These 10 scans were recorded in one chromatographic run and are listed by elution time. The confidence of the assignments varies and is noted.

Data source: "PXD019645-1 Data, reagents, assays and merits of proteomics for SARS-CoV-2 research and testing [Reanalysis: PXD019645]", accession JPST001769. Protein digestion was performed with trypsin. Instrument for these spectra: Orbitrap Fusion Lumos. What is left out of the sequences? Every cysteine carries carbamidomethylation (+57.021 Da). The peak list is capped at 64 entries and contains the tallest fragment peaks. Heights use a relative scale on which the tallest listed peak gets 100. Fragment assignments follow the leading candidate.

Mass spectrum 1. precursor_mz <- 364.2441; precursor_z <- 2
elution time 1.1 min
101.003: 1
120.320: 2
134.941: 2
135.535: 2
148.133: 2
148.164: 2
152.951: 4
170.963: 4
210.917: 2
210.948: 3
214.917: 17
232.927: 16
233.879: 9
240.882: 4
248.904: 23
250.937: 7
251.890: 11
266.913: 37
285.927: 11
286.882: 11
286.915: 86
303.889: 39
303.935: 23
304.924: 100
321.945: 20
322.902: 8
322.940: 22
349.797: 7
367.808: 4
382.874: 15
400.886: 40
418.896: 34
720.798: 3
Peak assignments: -
Ranking: not identified

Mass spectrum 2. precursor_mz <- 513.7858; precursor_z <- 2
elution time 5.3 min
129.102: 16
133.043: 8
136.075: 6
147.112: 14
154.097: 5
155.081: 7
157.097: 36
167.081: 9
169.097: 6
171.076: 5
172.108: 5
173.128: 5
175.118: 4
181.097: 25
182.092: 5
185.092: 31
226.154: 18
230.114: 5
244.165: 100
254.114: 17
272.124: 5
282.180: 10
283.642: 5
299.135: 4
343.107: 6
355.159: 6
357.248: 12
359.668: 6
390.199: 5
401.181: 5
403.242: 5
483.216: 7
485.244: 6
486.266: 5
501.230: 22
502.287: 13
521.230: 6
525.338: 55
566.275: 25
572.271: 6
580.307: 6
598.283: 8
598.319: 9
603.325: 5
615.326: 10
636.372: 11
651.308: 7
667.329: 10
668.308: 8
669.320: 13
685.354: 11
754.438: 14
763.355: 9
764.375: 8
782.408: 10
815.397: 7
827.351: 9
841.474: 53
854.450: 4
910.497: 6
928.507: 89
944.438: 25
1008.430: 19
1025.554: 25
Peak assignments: -
Ranking: no reliable match

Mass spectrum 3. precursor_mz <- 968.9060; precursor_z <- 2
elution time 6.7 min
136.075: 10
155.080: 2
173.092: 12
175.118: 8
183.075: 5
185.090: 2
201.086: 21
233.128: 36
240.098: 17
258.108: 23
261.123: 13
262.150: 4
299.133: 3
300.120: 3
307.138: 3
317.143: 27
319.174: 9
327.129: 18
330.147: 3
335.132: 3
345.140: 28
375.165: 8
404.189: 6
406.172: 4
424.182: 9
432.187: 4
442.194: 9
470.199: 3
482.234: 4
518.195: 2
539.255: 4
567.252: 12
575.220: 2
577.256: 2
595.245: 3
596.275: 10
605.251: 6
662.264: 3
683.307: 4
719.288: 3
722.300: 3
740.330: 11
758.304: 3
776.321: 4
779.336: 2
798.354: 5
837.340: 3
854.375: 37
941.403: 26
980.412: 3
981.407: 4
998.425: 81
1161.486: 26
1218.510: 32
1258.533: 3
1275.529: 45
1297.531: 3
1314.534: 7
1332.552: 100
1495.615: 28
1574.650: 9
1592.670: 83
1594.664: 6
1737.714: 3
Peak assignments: -
Ranking: unassigned

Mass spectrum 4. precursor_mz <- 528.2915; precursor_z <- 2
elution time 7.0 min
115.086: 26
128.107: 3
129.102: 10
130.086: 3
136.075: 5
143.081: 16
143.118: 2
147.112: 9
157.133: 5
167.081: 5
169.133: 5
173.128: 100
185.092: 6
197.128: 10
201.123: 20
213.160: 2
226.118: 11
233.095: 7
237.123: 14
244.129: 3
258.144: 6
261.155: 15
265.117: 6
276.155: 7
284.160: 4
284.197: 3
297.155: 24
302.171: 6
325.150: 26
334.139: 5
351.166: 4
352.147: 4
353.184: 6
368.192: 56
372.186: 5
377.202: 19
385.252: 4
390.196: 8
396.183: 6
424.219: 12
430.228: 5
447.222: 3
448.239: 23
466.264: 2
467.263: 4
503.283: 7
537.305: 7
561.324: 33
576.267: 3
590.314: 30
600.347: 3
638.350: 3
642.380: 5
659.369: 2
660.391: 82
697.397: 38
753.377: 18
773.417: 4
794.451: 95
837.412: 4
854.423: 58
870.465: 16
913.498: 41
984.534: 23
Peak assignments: -
Ranking: unassigned

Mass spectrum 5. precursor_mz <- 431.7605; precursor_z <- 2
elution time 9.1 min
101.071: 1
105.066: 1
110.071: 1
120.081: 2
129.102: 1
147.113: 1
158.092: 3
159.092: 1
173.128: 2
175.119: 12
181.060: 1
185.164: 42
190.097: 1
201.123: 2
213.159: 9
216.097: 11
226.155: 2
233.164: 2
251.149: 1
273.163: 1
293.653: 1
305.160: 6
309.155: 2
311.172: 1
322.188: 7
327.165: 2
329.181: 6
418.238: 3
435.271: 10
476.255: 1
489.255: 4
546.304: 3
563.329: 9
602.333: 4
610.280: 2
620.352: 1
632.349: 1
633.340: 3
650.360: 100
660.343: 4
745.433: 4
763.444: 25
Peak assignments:
175.119: y1 +R
322.188: y2 +F
435.271: y3 +I
563.329: y4 +Q
650.360: y5 +S
763.444: y6 +L
213.159: b2 +VL
158.092: y1-NH3
305.160: y2-NH3
546.304: y4-NH3
632.349: y5-H2O
633.340: y5-NH3
745.433: y6-H2O
185.164: a2
173.128: LS-CO internal
201.123: LS internal
216.097: SQ internal
311.172: LSQ-H2O internal
329.181: LSQ internal
101.071: immonium Q
120.081: immonium F
Ranking: {"VLSQIFR": 0.98}
Calculated mass: 861.5072 Da

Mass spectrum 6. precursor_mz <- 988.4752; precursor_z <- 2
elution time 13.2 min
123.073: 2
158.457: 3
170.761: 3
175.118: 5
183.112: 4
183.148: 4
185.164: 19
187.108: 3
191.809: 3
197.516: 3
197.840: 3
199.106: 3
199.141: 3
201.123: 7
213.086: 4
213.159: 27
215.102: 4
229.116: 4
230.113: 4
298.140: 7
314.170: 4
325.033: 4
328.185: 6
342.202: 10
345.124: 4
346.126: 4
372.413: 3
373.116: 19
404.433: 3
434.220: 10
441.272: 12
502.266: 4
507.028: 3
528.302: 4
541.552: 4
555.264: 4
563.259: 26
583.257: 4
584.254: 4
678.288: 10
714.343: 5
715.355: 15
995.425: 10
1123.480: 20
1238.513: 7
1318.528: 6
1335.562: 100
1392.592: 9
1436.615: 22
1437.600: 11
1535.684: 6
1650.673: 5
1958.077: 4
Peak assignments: -
Ranking: no reliable match

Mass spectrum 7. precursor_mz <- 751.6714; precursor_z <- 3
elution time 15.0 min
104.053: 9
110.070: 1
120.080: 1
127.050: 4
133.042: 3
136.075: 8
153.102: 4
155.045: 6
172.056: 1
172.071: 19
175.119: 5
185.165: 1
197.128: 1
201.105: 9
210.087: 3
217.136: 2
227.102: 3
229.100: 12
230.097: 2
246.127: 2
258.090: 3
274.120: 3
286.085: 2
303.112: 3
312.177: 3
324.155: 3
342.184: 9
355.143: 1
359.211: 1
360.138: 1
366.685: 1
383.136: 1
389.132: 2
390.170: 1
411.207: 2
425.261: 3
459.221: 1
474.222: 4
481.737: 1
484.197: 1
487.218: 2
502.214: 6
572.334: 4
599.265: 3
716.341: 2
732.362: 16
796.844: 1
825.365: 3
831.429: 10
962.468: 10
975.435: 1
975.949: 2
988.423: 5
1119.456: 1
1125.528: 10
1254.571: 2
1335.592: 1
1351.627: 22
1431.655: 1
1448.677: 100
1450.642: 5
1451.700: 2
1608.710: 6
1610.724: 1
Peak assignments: -
Ranking: no reliable match

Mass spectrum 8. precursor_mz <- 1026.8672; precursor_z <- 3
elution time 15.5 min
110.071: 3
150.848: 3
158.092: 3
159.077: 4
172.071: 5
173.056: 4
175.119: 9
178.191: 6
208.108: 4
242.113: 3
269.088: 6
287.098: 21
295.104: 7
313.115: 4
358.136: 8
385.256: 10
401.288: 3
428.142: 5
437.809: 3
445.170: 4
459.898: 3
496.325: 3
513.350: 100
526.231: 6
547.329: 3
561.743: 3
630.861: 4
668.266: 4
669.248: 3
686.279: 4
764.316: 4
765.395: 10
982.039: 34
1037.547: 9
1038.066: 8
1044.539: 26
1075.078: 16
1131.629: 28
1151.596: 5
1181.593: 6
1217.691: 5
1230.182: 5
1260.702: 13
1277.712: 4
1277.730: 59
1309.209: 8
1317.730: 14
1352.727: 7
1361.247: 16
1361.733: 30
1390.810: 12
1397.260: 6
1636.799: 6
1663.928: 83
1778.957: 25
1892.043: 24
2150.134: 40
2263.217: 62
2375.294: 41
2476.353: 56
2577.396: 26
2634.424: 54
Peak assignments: -
Ranking: not identified

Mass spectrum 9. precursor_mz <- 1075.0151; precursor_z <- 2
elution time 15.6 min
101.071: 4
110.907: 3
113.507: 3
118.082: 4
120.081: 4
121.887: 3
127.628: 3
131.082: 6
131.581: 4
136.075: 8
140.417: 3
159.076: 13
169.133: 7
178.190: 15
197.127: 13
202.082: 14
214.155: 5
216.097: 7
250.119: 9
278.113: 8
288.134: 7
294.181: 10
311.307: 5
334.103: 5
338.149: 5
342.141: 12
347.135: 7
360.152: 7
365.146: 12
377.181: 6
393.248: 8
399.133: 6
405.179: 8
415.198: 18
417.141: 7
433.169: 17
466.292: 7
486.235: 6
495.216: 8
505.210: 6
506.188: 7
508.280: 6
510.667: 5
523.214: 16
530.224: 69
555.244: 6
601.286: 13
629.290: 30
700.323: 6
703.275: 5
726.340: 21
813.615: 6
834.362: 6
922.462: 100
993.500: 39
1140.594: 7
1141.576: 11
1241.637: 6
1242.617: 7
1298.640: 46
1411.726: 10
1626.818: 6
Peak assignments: -
Ranking: no confident match

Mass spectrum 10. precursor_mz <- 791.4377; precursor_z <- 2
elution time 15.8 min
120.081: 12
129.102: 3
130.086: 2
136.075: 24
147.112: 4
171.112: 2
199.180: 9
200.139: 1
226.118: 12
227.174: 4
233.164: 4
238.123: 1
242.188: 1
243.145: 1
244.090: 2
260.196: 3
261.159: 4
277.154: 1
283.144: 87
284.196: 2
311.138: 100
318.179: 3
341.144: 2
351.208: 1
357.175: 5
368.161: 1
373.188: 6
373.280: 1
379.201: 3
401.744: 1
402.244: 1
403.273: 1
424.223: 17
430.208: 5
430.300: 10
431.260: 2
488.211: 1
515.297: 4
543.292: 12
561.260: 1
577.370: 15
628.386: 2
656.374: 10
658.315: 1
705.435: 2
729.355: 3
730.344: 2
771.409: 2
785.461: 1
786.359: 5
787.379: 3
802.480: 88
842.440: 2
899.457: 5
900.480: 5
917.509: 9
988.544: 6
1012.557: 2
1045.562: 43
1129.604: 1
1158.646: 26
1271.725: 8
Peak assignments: -
Ranking: no confident match